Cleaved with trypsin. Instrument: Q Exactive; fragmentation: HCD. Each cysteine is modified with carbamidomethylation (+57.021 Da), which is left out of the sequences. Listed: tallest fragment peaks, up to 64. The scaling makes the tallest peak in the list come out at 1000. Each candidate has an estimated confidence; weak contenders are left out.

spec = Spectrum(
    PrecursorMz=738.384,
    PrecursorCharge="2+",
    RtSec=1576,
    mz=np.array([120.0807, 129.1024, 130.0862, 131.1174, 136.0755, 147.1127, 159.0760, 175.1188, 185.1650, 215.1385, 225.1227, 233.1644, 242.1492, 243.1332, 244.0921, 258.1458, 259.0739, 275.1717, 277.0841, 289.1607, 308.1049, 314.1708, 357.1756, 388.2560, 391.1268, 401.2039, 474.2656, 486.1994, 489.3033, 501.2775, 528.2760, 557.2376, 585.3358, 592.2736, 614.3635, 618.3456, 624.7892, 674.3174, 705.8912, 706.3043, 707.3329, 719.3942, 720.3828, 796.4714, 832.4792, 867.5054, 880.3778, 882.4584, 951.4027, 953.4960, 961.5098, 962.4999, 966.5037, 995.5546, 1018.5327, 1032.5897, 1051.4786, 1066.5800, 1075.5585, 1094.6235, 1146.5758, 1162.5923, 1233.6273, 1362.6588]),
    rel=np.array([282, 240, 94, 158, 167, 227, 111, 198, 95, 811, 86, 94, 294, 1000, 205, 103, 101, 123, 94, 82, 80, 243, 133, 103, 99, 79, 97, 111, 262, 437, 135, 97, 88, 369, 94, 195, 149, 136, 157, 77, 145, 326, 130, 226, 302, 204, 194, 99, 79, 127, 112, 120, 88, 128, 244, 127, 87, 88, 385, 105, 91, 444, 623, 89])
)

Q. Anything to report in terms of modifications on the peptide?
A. No modifications to list.

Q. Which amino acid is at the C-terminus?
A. The residue is lysine (K).

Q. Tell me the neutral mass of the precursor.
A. Take the m/z, subtract 1.00728, multiply what remains by 2, and you get 1474.753 Da.

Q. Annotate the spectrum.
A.
y(1)-H2O: 129.10
y(1)-NH3: 130.09
y(1): 147.11
internal AS: 159.08
a(2): 215.14
b(2)-H2O: 225.12
internal LQ: 242.15
b(2): 243.13
internal GGE: 244.09
y(2)-NH3: 258.15
y(2): 275.17
b(3): 314.17
internal GGEL: 357.18
y(3): 388.26
b(4): 401.20
y(4): 489.30
y(5): 618.35
y(6): 719.39
y(7): 832.48
y(8): 961.51
y(9): 1018.53
y(10): 1075.56
y(11): 1162.59
y(12): 1233.63
y(13): 1362.66

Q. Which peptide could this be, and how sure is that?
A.
* IEASGGELTETLQK | confident, 99%